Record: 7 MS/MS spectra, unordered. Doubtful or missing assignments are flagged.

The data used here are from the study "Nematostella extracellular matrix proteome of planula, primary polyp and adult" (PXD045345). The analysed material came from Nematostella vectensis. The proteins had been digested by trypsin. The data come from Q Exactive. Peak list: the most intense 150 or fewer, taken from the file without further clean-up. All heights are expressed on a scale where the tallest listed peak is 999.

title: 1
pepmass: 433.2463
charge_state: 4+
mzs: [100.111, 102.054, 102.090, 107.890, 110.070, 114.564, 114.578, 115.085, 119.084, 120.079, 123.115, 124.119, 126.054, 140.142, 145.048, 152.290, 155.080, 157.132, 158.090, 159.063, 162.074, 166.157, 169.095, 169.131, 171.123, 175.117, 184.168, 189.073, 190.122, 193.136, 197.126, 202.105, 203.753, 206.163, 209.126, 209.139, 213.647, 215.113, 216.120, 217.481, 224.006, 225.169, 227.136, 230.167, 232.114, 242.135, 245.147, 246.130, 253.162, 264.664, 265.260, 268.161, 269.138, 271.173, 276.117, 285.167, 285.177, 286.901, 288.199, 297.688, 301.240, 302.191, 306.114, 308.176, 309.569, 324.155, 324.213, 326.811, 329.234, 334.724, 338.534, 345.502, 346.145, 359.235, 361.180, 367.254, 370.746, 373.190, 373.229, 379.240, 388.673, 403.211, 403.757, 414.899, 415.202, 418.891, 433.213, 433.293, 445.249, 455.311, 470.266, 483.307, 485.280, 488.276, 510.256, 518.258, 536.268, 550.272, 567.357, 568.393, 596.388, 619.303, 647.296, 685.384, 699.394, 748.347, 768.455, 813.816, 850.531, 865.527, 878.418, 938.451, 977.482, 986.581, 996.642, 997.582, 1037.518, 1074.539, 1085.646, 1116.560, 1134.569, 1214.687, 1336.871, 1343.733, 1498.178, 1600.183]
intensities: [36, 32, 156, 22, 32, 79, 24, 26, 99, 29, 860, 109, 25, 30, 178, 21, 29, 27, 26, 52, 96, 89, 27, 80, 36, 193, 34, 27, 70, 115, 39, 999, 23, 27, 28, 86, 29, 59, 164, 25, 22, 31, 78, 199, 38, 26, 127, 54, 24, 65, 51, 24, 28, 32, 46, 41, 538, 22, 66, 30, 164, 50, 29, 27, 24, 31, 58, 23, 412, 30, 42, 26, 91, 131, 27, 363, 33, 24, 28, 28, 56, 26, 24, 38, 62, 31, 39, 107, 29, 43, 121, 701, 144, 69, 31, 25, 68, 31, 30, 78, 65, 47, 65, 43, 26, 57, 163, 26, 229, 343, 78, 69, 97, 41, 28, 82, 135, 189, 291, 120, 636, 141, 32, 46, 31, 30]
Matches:
1) [TMT6plex]-VPGLPVAIVEEAIR with a calcium ion in place of two protons (+37.947 Da); the site is not settled 0.90
Protein: polyribonucleotide nucleotidyltransferase (NEMVEDRAFT_v1g30443, A7RP27)
Fragment matches:
imm(E) 102.05
y1-NH3 158.09
y1 175.12
cleaved tag 230.17
internal-PGL 268.16
y2-NH3 271.17
y2 288.20
a1 301.24
b1 329.23
y3 359.24
a3 455.31
y4-H2O 470.27
b3 483.31
y4 488.28
y9-H2O++ 510.26
a4 568.39
b4 596.39
internal-PVAIVE[Cation:Ca] 647.30
y8 938.45
y9 1037.52
y10-H2O 1116.56
y10 1134.57

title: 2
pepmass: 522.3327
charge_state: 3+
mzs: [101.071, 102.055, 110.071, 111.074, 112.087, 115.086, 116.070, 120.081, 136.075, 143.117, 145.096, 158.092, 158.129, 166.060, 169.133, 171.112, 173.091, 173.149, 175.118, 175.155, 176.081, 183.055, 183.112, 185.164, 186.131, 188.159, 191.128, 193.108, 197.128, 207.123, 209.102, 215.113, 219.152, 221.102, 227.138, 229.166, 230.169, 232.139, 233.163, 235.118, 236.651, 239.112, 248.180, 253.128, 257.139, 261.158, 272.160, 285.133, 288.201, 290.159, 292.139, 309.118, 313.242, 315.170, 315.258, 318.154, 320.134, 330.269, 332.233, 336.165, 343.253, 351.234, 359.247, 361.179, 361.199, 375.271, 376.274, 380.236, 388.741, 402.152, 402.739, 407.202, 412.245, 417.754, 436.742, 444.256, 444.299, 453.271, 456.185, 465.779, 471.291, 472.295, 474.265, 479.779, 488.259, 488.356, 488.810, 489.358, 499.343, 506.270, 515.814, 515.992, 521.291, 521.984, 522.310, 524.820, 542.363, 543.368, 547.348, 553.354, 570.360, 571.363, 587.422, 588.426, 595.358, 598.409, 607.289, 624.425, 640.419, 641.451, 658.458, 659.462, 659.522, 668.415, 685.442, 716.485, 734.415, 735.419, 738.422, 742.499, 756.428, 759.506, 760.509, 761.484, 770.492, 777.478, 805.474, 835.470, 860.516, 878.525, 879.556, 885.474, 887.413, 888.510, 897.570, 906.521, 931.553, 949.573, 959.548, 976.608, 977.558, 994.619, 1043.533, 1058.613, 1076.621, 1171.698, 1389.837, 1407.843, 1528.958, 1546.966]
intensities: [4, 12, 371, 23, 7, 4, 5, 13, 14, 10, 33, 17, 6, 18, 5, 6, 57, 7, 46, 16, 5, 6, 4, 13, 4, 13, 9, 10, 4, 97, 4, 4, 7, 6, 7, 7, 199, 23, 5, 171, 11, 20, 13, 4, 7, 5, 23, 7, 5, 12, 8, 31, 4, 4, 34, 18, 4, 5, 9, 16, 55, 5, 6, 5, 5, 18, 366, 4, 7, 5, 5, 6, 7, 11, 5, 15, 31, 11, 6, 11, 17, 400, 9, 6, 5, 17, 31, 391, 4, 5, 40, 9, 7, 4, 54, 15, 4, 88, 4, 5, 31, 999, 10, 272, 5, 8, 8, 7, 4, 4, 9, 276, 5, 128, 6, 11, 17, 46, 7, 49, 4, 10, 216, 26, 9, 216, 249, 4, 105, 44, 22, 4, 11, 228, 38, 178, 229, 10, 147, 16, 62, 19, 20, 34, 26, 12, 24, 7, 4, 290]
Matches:
1) [TMT6plex]-IEVPHTAVIK[TMT6plex] 0.99
Calculated monoisotopic mass: 1563.9754 Da
Cleavages seen: 9 of 9
Protein: Protein SSUH2 homolog (NEMVEDRAFT_v1g100491, A7S166)
Order not fixed by the main ion series: none
Fragment matches:
imm(E) 102.06
imm(H) 110.07
imm(H) isotope 111.07
internal-AV-CO 143.12
internal-TA-CO 145.10
internal-VP-CO 169.13
internal-AV 171.11
internal-TA 173.09
internal-VP 197.13
internal-PH-CO 207.12
internal-HT-H2O 221.10
cleaved tag 230.17
internal-PH 235.12
internal-HT 239.11
internal-TAV 272.16
a1 315.26
internal-PHT-H2O 318.15
internal-PHT 336.17
b1 343.25
y1-NH3 359.25
y1 376.27
internal-PHTA 407.20
a2 444.30
b2 472.30
y7-H2O++ 488.81
y2 489.36
internal-PHTAV 506.27
a3 543.37
y8++ 547.35
b3-H2O 553.35
b3 571.36
y3 588.43
b9++ 595.36
a4 640.42
y4-H2O 641.45
y4 659.46
b4 668.42
y5-H2O 742.50
y5 760.51
a5 777.48
b5 805.47
a6 878.53
y6-H2O 879.56
b6-H2O 888.51
y6 897.57
b6 906.52
b7-H2O 959.55
y7-H2O 976.61
b7 977.56
y7 994.62
b8-H2O 1058.61
b8 1076.62
b9-H2O 1171.70

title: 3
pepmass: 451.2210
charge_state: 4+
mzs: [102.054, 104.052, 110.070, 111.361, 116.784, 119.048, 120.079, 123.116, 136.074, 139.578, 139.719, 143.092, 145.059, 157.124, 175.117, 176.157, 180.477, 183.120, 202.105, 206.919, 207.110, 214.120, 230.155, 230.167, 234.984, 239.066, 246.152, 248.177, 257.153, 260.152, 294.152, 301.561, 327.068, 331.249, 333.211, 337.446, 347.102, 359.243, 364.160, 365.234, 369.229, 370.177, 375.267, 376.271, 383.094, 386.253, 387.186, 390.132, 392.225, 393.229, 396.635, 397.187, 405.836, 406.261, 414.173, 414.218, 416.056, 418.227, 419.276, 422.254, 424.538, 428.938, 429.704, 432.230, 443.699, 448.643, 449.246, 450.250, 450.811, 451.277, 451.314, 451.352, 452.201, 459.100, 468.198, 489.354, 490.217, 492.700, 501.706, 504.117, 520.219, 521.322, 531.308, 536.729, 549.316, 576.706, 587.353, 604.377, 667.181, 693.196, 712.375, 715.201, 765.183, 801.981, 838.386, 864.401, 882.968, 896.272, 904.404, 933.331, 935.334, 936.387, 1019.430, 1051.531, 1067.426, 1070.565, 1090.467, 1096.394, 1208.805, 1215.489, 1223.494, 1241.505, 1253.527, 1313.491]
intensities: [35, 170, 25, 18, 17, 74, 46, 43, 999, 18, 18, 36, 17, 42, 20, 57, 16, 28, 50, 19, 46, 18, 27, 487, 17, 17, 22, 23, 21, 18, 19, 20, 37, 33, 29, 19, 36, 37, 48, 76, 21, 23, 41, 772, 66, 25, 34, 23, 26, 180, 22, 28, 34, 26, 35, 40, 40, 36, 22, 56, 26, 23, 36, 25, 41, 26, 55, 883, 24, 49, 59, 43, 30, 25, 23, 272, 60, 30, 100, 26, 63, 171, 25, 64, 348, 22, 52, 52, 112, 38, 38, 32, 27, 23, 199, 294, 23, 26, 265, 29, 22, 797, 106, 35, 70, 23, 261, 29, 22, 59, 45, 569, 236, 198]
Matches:
1) [TMT6plex]-YGVYADMMDLK[TMT6plex], carrying a calcium ion in place of two protons (+37.947 Da) at an undetermined site 0.90
Protein: Peptidase S1 domain-containing protein (NEMVEDRAFT_v1g236044, A7SX50)
Fragment matches:
imm(M) 104.05
imm(Y) 136.07
cleaved tag 230.17
y1-NH3 359.24
a1 365.23
y1 376.27
b1 393.23
internal-D[Cation:Ca]MM 416.06
a2 422.25
y2 489.35
y6-NH3++ 501.71
a3 521.32
b3-H2O 531.31
y7-H2O++ 536.73
b3 549.32
y3-NH3 587.35
y3 604.38
b4 712.38
b6 936.39
y6 1019.43
b7 1067.43
y7 1090.47
y8 1253.53
b9 1313.49

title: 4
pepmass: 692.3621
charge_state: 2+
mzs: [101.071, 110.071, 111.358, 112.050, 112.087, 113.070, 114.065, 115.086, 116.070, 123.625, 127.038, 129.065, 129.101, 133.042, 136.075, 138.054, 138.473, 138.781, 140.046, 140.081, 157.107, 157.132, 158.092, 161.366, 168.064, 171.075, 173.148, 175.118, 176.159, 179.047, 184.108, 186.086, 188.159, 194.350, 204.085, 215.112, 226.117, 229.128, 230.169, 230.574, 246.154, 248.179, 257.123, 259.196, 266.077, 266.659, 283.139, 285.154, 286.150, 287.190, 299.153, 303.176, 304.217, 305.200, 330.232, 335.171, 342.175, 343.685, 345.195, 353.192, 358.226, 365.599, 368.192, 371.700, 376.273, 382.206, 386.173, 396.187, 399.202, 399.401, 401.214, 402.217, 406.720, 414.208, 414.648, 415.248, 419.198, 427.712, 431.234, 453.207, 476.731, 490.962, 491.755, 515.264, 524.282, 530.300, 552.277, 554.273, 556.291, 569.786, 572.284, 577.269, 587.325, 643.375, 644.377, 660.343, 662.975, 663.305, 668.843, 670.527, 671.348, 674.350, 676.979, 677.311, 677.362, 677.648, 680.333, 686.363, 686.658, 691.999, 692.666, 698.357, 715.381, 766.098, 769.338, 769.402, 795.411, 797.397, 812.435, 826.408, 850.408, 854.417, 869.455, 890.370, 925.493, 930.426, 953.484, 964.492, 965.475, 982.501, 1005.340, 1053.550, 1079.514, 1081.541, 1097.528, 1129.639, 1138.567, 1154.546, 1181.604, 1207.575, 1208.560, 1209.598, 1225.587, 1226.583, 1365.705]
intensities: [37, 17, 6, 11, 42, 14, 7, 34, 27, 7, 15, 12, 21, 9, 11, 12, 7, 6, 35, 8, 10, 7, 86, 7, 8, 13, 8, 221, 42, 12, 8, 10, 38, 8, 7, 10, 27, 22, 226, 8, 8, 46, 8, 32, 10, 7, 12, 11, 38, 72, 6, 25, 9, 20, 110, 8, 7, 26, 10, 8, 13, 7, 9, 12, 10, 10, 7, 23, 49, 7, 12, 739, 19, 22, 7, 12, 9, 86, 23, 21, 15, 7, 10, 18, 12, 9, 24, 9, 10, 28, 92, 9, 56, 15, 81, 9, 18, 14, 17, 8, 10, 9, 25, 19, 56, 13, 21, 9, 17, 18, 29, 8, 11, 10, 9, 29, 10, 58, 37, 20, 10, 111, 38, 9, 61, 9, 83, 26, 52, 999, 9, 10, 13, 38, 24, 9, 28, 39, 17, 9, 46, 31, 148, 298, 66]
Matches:
1) [TMT6plex]-GDP[Oxidation]GPQGVQGAR 0.90
Calculated monoisotopic mass: 1382.7105 Da
Cleavages seen: 11 of 11
Order not fixed by the main ion series: none
Fragment matches:
imm(Q) 101.07
imm(R-NH3) 112.09
internal-GA 129.07
y1-H2O 157.11
y1-NH3 158.09
internal-P[Oxidation]G 171.08
y1 175.12
internal-QG 186.09
internal-PQ 226.12
y2-NH3 229.13
cleaved tag 230.17
y2 246.15
internal-QGA 257.12
a1 259.20
internal-GPQ 283.14
internal-QGV 285.15
y3-NH3 286.15
b1 287.19
y3 303.18
internal-GVQG 342.18
internal-PQGV 382.21
internal-P[Oxidation]GPQ 396.19
b2 402.22
y8++ 406.72
y4-NH3 414.21
y4 431.23
internal-P[Oxidation]GPQG 453.21
y10++ 491.76
b3 515.26
y5 530.30
internal-P[Oxidation]GPQGV 552.28
b4-H2O 554.27
b4 572.28
y6 587.33
y7-NH3 698.36
y7 715.38
a6 769.40
y8-NH3 795.41
b6 797.40
y8 812.44
b7 854.42
y9 869.46
a8 925.49
b8 953.48
y10-NH3 965.48
y10 982.50
a9 1053.55
y11-H2O 1079.51
b9 1081.54
y11 1097.53
b10 1138.57
a11 1181.60
b11 1209.60

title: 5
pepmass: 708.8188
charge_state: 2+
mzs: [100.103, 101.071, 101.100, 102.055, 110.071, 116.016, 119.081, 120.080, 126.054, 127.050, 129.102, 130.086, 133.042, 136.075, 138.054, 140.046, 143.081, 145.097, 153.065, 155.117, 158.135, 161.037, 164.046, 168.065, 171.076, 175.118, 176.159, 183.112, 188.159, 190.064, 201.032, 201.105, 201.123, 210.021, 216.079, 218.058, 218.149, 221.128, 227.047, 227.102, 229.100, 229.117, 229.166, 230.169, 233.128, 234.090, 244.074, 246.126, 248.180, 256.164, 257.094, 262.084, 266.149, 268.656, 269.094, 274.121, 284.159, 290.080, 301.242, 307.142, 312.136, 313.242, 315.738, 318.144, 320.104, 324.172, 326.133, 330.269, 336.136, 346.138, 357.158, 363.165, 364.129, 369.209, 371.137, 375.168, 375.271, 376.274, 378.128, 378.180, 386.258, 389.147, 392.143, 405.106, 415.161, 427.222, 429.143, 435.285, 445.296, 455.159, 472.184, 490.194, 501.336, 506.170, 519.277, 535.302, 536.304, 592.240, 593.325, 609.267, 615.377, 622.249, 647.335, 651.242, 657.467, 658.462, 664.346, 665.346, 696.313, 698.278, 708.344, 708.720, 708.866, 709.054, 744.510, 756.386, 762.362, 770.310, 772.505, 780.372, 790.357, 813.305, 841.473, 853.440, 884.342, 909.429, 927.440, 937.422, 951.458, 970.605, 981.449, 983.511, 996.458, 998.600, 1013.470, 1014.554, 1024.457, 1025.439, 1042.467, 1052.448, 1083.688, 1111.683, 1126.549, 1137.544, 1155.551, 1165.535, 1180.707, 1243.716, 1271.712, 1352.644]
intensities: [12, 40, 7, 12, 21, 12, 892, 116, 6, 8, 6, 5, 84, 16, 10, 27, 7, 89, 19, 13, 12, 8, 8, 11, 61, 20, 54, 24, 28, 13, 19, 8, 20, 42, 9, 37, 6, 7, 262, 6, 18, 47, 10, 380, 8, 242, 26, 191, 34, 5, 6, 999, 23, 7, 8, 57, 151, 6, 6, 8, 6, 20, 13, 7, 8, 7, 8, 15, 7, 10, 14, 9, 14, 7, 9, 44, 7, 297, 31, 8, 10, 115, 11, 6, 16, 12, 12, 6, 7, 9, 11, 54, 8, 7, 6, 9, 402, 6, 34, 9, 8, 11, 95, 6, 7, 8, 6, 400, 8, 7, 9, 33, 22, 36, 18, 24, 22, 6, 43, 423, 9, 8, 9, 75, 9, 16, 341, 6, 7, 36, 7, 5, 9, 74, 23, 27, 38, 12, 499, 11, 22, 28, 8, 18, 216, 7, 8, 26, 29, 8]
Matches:
1) TC[Carbamidomethyl]IDFDEC[Carbamidomethyl]K[TMT6plex] 0.99
Calculated monoisotopic mass: 1415.6264 Da
Cleavages seen: 7 of 8
Protein: EGF-like domain-containing protein (NEMVEDRAFT_v1g80370, A7RGE4)
Order not fixed by the main ion series: T1-C2
Fragment matches:
imm(E) 102.06
imm(F) 120.08
imm(C(cam)) 133.04
internal-ID-CO 201.12
internal-ID 229.12
cleaved tag 230.17
a2 234.09
b2-H2O 244.07
internal-C[Carbamidomethyl]I-CO 246.13
b2 262.08
internal-C[Carbamidomethyl]I 274.12
internal-EC[Carbamidomethyl] 290.08
b3-H2O 357.16
b3 375.17
y1 376.27
internal-DFD 378.13
internal-C[Carbamidomethyl]ID 389.15
internal-FDE 392.14
internal-DEC[Carbamidomethyl] 405.11
b4-H2O 472.18
b4 490.19
y2-NH3 519.28
y2 536.30
y3-H2O 647.34
y3 665.35
y4-H2O 762.36
y4 780.37
y5-H2O 909.43
y5 927.44
y6-H2O 1024.46
y6-NH3 1025.44
y6 1042.47
y7-H2O 1137.54
y7 1155.55

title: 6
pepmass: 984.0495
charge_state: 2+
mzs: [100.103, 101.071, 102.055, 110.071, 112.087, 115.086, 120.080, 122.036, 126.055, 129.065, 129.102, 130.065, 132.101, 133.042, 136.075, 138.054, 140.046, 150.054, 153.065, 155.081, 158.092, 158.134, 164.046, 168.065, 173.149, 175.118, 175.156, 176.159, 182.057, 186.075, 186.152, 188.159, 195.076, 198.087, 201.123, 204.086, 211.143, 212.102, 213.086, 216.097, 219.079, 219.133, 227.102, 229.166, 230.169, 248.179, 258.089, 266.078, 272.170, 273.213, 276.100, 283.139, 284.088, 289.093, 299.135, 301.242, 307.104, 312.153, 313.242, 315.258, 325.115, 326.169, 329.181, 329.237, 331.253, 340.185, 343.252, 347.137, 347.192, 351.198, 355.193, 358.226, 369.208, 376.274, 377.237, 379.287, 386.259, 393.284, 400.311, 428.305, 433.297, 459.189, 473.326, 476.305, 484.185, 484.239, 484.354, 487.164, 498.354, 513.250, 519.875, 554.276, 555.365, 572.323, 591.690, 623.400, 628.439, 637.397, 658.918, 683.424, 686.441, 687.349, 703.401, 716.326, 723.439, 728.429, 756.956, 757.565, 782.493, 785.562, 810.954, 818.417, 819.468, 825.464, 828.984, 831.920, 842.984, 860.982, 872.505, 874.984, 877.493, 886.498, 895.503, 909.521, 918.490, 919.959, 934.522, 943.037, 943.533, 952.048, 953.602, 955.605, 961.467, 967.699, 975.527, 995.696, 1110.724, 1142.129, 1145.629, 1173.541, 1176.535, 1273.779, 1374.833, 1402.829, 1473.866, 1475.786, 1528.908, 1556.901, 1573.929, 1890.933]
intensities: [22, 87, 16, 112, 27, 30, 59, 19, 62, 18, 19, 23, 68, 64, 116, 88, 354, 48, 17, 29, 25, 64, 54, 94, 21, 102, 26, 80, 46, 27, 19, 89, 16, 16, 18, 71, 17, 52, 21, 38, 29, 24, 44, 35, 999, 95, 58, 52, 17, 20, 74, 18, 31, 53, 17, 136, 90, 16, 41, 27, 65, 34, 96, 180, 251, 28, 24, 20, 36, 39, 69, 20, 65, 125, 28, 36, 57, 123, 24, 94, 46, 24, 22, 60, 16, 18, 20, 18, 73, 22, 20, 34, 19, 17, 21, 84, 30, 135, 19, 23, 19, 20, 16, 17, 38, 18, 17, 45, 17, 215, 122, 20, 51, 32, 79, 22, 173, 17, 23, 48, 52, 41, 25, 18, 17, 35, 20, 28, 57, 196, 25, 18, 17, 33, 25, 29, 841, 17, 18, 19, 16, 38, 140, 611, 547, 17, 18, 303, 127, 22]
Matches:
1) [TMT6plex]-VVK[TMT6plex]PLDYEAM[Oxidation]QSL 0.99
Calculated monoisotopic mass: 1966.0851 Da
Cleavages seen: 11 of 12
Protein: Desmoglein-1 (DSG1, Q02413)
Order not fixed by the main ion series: P4-L5
Fragment matches:
imm(Q) 101.07
imm(E) 102.06
y1 132.10
imm(Y) 136.08
y2-H2O 201.12
y2 219.13
cleaved tag 230.17
a1 301.24
internal-PLD 326.17
y3-H2O 329.18
b1 329.24
internal-AM[Oxidation]Q 347.14
y3 347.19
a2 400.31
b2 428.31
b7++ 637.40
internal-K[TMT6plex]PLD 683.42
b9-H2O++ 728.43
a3 757.57
b3 785.56
b10++ 810.95
b11++ 874.98
b12++ 918.49
parent-CH4SO++ 952.05
a5 967.70
parent-NH3++ 975.53
b5 995.70
b6 1110.72
b7 1273.78
a8 1374.83
b8 1402.83
b9 1473.87
y11-CH4SO 1475.79
b10-CH4SO 1556.90

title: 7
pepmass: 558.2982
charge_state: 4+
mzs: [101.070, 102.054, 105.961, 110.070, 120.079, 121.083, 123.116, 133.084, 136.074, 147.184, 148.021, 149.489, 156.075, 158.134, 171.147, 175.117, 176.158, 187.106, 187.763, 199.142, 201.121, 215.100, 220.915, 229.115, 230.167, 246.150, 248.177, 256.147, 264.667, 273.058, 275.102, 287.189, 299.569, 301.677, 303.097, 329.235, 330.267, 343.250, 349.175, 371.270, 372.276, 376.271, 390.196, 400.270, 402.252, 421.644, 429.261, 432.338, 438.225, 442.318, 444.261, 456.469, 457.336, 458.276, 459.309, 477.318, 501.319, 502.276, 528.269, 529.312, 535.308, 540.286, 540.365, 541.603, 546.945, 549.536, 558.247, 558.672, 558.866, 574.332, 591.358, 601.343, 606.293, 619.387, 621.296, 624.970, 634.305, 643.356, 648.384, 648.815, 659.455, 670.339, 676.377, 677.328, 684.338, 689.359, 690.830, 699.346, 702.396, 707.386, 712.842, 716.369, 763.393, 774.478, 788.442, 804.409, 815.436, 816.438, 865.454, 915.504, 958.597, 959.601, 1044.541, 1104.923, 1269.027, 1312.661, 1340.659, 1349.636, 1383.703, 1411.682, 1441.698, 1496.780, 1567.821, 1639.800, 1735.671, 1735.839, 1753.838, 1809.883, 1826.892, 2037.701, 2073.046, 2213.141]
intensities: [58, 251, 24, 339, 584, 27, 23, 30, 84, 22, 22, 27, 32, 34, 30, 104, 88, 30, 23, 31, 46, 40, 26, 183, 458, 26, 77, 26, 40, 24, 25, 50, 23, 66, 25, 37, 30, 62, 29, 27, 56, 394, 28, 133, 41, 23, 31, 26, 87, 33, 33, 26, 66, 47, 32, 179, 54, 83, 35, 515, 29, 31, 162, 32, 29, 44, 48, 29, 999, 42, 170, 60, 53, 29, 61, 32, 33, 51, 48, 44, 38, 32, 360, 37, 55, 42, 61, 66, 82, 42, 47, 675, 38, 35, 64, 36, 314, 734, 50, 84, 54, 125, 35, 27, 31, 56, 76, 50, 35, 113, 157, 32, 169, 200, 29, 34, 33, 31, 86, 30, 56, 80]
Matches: not identified